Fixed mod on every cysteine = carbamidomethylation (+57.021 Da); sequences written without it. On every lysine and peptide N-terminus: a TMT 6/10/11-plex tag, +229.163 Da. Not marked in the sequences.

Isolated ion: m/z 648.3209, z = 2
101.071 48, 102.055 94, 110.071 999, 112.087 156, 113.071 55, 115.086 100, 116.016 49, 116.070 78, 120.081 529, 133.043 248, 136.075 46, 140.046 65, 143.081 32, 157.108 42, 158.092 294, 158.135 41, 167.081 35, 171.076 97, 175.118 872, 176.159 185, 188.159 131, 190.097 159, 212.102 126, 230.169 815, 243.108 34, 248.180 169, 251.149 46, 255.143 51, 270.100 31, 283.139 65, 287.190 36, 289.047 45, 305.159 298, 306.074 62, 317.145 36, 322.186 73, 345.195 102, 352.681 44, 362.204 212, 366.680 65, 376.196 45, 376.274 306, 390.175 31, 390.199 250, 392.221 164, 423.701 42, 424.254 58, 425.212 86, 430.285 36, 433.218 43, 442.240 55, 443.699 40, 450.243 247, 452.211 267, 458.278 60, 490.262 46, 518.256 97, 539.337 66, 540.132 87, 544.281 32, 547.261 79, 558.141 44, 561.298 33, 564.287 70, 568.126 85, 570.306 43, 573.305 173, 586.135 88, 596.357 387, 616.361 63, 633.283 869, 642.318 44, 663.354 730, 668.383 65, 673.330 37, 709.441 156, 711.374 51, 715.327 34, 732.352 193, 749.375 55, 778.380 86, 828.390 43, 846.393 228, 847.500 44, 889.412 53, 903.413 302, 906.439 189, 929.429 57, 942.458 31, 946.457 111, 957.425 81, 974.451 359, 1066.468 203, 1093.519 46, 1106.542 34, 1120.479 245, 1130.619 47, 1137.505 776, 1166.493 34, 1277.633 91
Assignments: [(175.118, "y1"), (633.283, "b3"), (230.169, "whole tag"), (663.354, "y6"), (120.081, "immonium F"), (974.451, "b7"), (903.413, "b6"), (305.159, "y2-NH3"), (158.092, "y1-NH3"), (390.199, "b1"), (133.043, "immonium C(cam)"), (450.243, "y4"), (846.393, "b5"), (362.204, "a1"), (732.352, "b4"), (906.439, "y8"), (112.087, "immonium R-NH3"), (946.457, "a7"), (518.256, "b2"), (778.380, "y7"), (957.425, "b7-NH3"), (547.261, "y5-NH3"), (322.186, "y2"), (564.287, "y5"), (889.412, "y8-NH3"), (101.071, "immonium Q"), (490.262, "a2"), (376.196, "y3-NH3"), (828.390, "b5-H2O"), (433.218, "y4-NH3"), (157.108, "y1-H2O"), (715.327, "b4-NH3"), (243.108, "internal NGA"), (390.175, "internal NGAF")]
Sequence: CQN[Deamidated]VNGAFR (confidence 99%)
Molecular formula: C51[13C]4H87N16[15N]O17S; Bond coverage: 8 of 8; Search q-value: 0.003; Species: Nematostella vectensis

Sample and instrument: The sample originates from Nematostella vectensis. Recorded for this sample: material: decellularized mesoglea (extracellular matrix). Digested with trypsin. Tandem mass spectra were obtained on Q Exactive.